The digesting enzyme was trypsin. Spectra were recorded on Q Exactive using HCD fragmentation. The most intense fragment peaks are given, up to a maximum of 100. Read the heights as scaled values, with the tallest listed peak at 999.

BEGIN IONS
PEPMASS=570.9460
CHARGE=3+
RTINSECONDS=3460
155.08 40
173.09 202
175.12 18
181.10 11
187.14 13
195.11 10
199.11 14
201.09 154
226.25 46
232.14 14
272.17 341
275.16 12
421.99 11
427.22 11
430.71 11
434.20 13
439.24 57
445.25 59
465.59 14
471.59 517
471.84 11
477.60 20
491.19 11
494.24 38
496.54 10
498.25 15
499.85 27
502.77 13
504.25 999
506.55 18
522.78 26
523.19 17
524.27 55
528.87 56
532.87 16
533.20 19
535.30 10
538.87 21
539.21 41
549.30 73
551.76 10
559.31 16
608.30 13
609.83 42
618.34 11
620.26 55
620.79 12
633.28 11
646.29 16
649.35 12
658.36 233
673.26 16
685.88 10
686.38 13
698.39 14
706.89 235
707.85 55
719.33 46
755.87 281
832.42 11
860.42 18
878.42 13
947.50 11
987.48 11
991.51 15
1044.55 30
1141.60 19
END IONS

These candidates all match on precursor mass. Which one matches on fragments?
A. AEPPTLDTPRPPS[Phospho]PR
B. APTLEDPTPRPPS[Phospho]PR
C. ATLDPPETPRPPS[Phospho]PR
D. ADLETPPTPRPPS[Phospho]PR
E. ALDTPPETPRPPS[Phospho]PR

Choice A (AEPPTLDTPRPPS[Phospho]PR). The b and y ions that match come to 9 for A, 5 for B, 7 for C, 5 for D and 6 for E.

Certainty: 98%
Fragment matches: y1 at 175.12; y2 at 272.17; y5 at 633.28; y8 at 987.48; y8^2 at 494.24; y9^2 at 551.76; y10^2 at 608.30; y13^2 at 755.87; y13^3 at 504.25; b2 at 201.09; y5-H3PO4 at 535.30; y8-H3PO4^2 at 445.25; y9-H3PO4^2 at 502.77; y10-H3PO4^2 at 559.31; y11-H3PO4^2 at 609.83; y12-H3PO4^2 at 658.36; y13-H3PO4^2 at 706.89; a2 at 173.09; internal-PTLD at 427.22; internal-PPTLD at 524.27